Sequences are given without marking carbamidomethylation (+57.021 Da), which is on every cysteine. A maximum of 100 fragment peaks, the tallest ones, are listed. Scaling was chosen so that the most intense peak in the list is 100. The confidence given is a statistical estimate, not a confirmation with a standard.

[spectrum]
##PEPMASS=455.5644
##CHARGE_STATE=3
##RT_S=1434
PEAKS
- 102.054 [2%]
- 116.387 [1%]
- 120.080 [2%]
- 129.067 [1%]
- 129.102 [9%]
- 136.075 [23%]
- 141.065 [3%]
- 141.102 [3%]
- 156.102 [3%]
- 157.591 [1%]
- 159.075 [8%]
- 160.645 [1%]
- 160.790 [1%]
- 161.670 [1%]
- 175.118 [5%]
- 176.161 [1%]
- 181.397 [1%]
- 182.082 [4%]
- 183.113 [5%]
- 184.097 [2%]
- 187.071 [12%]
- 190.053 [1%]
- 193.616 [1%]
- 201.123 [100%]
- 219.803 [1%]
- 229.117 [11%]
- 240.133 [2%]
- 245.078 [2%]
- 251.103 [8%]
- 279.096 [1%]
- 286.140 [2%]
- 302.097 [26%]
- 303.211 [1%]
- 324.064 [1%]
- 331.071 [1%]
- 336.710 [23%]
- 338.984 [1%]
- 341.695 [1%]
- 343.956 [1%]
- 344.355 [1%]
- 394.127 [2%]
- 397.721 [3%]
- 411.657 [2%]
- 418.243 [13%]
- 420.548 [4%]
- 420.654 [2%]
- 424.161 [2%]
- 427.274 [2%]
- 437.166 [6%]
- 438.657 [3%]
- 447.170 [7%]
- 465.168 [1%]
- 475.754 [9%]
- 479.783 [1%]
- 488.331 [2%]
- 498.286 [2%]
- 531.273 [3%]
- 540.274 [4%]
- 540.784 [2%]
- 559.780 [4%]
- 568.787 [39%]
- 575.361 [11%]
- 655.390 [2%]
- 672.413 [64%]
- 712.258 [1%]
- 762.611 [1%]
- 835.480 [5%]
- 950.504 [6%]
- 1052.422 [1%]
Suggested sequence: DLGEDYPSGKKR [very high, 99%]
Formula: C58H93N17O21
Precursor mass error: -1.3 ppm
Protein match: ATP-dependent RNA helicase DHX15 (DHX15, O43143)
Residues: 8-19
Measured neutral mass: 1363.671 Da
Order not shown by the fragments: D1-L2, G9-K10
Fragment matches: y1 175.12 | y2 303.21 | y4 488.33 | y5 575.36 | y6 672.41 | y6++ 336.71 | y7 835.48 | y7++ 418.24 | y8 950.50 | y8++ 475.75 | y9++ 540.27 | y10++ 568.79 | b2 229.12 | b3 286.14 | y6-NH3 655.39 | y9-H2O++ 531.27 | y10-H2O++ 559.78 | a2 201.12 | internal-GE-CO 159.08 | internal-GE 187.07 | internal-ED 245.08 | internal-DY-CO 251.10 | internal-DY 279.10 | internal-GED 302.10 | imm. E 102.05 | imm. Y 136.08

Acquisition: The sample was sourced from Homo sapiens. The data were collected using HCD fragmentation.